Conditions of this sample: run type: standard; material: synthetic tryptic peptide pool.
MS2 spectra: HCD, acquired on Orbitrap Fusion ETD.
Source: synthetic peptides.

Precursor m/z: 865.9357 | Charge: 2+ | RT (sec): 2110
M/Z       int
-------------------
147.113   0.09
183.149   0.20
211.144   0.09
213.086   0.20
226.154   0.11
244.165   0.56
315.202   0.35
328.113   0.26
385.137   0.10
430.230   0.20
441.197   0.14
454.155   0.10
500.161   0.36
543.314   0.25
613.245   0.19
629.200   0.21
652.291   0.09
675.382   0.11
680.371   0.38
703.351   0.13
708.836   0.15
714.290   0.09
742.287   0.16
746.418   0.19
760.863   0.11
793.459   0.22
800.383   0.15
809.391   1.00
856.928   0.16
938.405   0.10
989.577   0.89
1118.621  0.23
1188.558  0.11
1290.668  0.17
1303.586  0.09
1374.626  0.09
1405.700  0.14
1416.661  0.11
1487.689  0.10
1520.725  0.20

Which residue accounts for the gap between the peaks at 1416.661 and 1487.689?
The residue mass of alanine (A) is 71.037, which matches the gap of 71.028.

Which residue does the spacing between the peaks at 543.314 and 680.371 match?
The difference is 137.057, which corresponds to histidine (H), residue mass 137.059.

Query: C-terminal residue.
Lysine (K)

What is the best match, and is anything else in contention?
LPDDGDEPVLHLDAPK
Confidence: 99%
Other contenders: nothing close

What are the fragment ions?
147.113 -> y1 | 183.149 -> a2 | 211.144 -> b2 | 213.086 -> int(PD) | 226.154 -> y2-H2O | 244.165 -> y2 | 315.202 -> y3 | 328.113 -> int(PDD) | 385.137 -> int(PDDG) | 430.230 -> y4 | 441.197 -> b4 | 500.161 -> int(PDDGD) | 543.314 -> y5 | 613.245 -> b6 | 629.200 -> int(PDDGDE) | 675.382 -> int(PVLHLD) | 680.371 -> y6 | 703.351 -> y13++ | 708.836 -> b13++ | 714.290 -> a7 | 742.287 -> b7 | 760.863 -> y14++ | 793.459 -> y7 | 800.383 -> y15-H2O++ | 809.391 -> y15++ | 856.928 -> precursor-H2O++ | 938.405 -> b9 | 989.577 -> y9 | 1118.621 -> y10 | 1188.558 -> b11 | 1290.668 -> y12 | 1405.700 -> y13 | 1416.661 -> b13 | 1487.689 -> b14 | 1520.725 -> y14

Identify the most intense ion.
The identity of the m/z 809.391 peak is y15++: the last 15 residues (PDDGDEPVLHLDAPK), charge 2+.

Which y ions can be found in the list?
y1, y2, y3, y4, y5, y6, y7, y9, y10, y12, y13, y14 and y15.

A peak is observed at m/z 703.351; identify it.
Assignment for m/z 703.351: y13++, i.e. the last 13 residues (DGDEPVLHLDAPK), charge 2+.

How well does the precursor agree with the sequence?
The calculated value is m/z 865.9334, and the resulting error is +2.6 ppm.